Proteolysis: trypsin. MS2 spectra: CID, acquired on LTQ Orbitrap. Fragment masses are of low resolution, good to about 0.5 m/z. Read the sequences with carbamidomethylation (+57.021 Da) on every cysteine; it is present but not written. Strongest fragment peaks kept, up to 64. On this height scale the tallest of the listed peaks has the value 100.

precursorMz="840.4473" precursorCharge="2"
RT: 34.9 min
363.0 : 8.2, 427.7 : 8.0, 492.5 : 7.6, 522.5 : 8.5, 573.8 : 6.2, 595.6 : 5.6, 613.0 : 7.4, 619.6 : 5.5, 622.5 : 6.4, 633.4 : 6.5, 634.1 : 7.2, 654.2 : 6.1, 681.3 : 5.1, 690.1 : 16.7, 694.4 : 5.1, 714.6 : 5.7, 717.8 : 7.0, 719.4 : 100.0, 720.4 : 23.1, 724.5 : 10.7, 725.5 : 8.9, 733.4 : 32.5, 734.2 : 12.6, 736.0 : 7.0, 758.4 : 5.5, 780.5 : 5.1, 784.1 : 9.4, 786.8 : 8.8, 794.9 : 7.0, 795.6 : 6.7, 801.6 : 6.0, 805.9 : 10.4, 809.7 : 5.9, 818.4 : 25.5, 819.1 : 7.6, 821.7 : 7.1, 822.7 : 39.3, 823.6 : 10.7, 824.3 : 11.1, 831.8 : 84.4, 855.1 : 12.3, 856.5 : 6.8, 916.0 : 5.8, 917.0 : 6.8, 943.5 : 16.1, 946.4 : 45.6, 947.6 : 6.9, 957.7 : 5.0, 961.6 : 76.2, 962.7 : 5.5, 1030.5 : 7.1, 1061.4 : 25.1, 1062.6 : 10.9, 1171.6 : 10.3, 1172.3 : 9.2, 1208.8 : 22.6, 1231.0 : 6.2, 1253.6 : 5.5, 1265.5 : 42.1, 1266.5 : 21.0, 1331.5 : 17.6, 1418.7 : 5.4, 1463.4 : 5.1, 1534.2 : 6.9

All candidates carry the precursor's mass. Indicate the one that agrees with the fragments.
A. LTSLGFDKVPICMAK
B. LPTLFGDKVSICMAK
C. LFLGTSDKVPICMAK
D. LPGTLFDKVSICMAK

It's A: LTSLGFDKVPICMAK. b and y ions matched in the spectrum: 17 for A, 5 for B, 13 for C and 5 for D.

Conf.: high
Peaks accounted for: y11++ (633.4); y12++ (690.1); y6 (719.4); y6 iso1 (720.4); y13-H2O++ (724.5); y13++ (733.4); y14++ (784.1); y7 (818.4); precursor-H2O++ (831.8); b9-H2O (943.5); y8 (946.4); y8 iso1 (947.6); b9 (961.6); b9 iso1 (962.7); a10 (1030.5); y9 (1061.4); y9 iso1 (1062.6); b11 (1171.6); y10 (1208.8); y11 (1265.5); y11 iso1 (1266.5); b12 (1331.5)